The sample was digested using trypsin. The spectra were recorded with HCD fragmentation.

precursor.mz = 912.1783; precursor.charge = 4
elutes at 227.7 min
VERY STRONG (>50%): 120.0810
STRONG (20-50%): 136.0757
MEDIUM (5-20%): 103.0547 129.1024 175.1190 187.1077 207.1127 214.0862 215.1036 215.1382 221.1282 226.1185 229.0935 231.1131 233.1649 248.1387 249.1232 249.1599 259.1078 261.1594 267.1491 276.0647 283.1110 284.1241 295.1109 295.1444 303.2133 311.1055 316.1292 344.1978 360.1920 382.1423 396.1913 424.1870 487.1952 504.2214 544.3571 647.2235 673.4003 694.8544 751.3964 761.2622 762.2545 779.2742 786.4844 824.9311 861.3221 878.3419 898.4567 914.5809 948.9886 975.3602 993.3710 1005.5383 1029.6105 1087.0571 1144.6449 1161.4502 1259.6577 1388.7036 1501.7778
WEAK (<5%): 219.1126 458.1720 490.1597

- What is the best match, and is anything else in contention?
  QFGGNC[Carbamidomethyl]DVDVSFM[Oxidation]YLTFFLEDDDKLEQIRK (confident)

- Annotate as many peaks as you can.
  y2 at 303.2133; y4 at 544.3571; y5 at 673.4003; y6 at 786.4844; y7 at 914.5809; y8 at 1029.6105; y9 at 1144.6449; y10 at 1259.6577; y11 at 1388.7036; y11^2 at 694.8544; y12 at 1501.7778; y12^2 at 751.3964; y13^2 at 824.9311; y14^2 at 898.4567; y15^2 at 948.9886; y16^2 at 1005.5383; y17^2 at 1087.0571; b5 at 504.2214; b7 at 779.2742; b8 at 878.3419; b9 at 993.3710; y1-H2O at 129.1024; b2-NH3 at 259.1078; b3-NH3 at 316.1292; b5-NH3 at 487.1952; b6-NH3 at 647.2235; b7-H2O at 761.2622; b7-NH3 at 762.2545; b8-NH3 at 861.3221; b9-H2O at 975.3602; b11-H2O at 1161.4502; a2 at 248.1387; VS internal at 187.1077; DV internal at 215.1036; LT internal at 215.1382; TF-CO internal at 221.1282; GGN internal at 229.0935; TF-H2O internal at 231.1131; FL-CO internal at 233.1649; TF internal at 249.1232; FL internal at 261.1594; FF-CO internal at 267.1491; C[Carbamidomethyl]D internal at 276.0647; M[Oxidation]Y-CO internal at 283.1110; FM[Oxidation] internal at 295.1109; FF internal at 295.1444; M[Oxidation]Y internal at 311.1055; SFM[Oxidation] internal at 382.1423; TFF internal at 396.1913; M[Oxidation]YL internal at 424.1870; FM[Oxidation]Y internal at 458.1720; C[Carbamidomethyl]DVD internal at 490.1597; Imm-F at 120.0810; Imm-Y at 136.0757

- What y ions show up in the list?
  y2, y4, y5, y6, y7, y8, y9, y10, y11, y12, y13, y14, y15, y16 and y17.

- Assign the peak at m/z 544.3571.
  The signal at m/z 544.3571 is annotated y4: the last 4 residues (QIRK), charge 1+.